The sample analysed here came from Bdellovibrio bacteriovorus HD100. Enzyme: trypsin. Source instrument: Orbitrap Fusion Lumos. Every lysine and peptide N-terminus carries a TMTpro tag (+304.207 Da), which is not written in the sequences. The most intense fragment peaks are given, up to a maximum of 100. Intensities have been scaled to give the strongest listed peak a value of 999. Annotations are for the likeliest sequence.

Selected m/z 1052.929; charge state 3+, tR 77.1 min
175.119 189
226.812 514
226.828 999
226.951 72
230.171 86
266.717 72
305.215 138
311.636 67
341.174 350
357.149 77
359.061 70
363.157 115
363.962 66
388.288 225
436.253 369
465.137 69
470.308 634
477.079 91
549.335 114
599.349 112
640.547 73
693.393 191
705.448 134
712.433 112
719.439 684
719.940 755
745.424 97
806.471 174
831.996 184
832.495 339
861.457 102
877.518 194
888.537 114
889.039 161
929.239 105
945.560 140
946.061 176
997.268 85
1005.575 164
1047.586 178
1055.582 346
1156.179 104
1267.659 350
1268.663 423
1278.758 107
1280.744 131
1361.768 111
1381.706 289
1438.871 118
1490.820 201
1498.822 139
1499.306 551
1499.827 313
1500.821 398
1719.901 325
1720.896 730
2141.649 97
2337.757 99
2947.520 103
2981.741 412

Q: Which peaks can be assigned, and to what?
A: 175.119 is y1, 305.215 is cleaved tag, 436.253 is b1, 470.308 is y4, 549.335 is b2, 599.349 is y5, 693.393 is b4, 712.433 is y6, 719.439 is b8(2+), 719.940 is b8(2+) 13C, 806.471 is b5, 831.996 is b10(2+), 832.495 is b10(2+) 13C, 877.518 is b6, 888.537 is b11(2+), 889.039 is b11(2+) 13C, 945.560 is b12(2+), 946.061 is b12(2+) 13C, 1005.575 is b7, 1055.582 is y9, 1267.659 is y11, 1268.663 is y11 13C, 1381.706 is y12, 1719.901 is y15

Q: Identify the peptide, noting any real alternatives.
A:
1. MLGSLAQKPQINPDTNQLEPVVR	99%